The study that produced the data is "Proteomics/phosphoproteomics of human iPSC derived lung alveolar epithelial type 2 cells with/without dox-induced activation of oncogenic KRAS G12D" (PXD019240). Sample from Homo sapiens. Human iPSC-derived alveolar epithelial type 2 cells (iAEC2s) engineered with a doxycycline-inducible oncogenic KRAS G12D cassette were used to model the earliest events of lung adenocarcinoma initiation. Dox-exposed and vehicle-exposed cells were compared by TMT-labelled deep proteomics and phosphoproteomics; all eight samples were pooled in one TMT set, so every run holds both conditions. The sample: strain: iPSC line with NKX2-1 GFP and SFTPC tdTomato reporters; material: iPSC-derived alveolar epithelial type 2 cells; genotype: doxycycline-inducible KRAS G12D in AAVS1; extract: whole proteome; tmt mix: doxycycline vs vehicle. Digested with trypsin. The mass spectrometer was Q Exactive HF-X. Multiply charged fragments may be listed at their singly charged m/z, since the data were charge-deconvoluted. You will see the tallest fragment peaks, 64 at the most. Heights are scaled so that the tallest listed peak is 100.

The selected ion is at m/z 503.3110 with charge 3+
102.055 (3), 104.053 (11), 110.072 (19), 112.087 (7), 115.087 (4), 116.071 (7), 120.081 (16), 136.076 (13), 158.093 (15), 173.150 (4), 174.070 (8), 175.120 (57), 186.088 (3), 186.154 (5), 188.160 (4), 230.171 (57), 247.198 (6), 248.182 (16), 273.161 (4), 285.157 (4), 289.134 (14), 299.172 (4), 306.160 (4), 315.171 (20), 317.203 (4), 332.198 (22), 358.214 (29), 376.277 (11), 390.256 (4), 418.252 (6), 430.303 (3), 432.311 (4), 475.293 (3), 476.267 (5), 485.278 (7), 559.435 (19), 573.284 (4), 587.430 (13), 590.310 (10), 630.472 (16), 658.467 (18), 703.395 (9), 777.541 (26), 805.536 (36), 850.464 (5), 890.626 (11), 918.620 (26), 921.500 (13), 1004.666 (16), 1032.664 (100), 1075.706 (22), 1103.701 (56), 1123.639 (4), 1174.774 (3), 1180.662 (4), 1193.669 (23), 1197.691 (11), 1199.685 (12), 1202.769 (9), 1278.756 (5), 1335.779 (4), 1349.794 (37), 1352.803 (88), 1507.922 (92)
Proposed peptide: [+229.1629]-K[+229.1629]AFLNAVMR
Conf.: near certain, 99%
PTMs: a TMT 6/10/11-plex tag on the N-terminus and a TMT 6/10/11-plex tag on K1
Chemical formula: C63[13C]8H120N16[15N]2O15S
Theoretical neutral mass: 1506.9110 Da
Precursor error: +0.1 ppm
Bonds covered: 8 of 8
Measured neutral mass: 1506.911 Da
Ion assignments:
104.05	imm(M)
112.09	imm(R-NH3)
120.08	imm(F)
158.09	y1-NH3
175.12	y1
186.09	int NA
230.17	tag ion
285.16	int NAV
289.13	y2-NH3
299.17	int LNA
306.16	y2
332.20	int AFL
476.27	y4
559.44	a1
573.28	y5-NH3
587.43	b1
590.31	y5
630.47	a2
658.47	b2
703.40	y6
777.54	a3
805.54	b3
850.46	y7
890.63	a4
918.62	b4
921.50	y8
1004.67	a5
1032.66	b5
1075.71	a6
1103.70	b6
1174.77	a7
1202.77	b7
1507.92	p